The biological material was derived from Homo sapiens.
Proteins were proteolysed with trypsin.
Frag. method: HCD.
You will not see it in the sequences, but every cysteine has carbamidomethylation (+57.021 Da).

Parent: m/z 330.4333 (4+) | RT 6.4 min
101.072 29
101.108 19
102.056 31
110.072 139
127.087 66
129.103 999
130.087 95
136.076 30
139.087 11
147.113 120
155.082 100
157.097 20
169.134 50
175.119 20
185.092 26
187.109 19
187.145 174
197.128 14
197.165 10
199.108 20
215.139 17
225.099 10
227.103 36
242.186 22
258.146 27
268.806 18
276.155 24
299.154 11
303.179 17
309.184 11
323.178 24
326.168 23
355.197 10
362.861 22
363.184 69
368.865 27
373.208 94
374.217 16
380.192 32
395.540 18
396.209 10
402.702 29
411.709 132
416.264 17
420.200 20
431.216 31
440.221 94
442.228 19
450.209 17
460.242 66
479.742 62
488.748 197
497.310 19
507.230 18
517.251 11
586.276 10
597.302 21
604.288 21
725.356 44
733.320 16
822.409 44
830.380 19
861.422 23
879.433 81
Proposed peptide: TLKPGPGAHSPEK
Match probability: 0.99
Also possible: none
Chemical formula: C58H95N17O18 | Monoisotopic mass: 1317.7041 Da | Mass error: -0.0 ppm | Backbone bonds with an ion: 10 of 12 | Protein: Ciliary microtubule associated protein 1A (CIMAP1A, Q96PU9) | Position in protein: 213-225 | Measured neutral mass: 1317.704 Da | Order not fixed by the main ion series: T1-L2, G7-A8
Assigned peaks:
147.113 y1
276.155 y2
373.208 y3
187.109 y3 2+
460.242 y4
597.302 y5
299.154 y5 2+
725.356 y7
363.184 y7 2+
822.409 y8
411.709 y8 2+
879.433 y9
440.221 y9 2+
488.748 y10 2+
326.168 y10 3+
368.865 y11 3+
215.139 b2
497.310 b5
129.103 y1-H2O
130.087 y1-NH3
258.146 y2-H2O
355.197 y3-H2O
442.228 y4-H2O
402.702 y8-H2O 2+
861.422 y9-H2O
431.216 y9-H2O 2+
479.742 y10-H2O 2+
197.128 b2-H2O
187.145 a2
127.087 internal-PG-CO
155.082 internal-PG
157.097 internal-SP-CO
185.092 internal-SP
199.108 internal-PE-CO
225.099 internal-HS
227.103 internal-PE
242.186 internal-LK
380.192 internal-PGPGA
450.209 internal-PGAHS
517.251 internal-PGPGAH
101.108 K immonium
102.056 E immonium
110.072 H immonium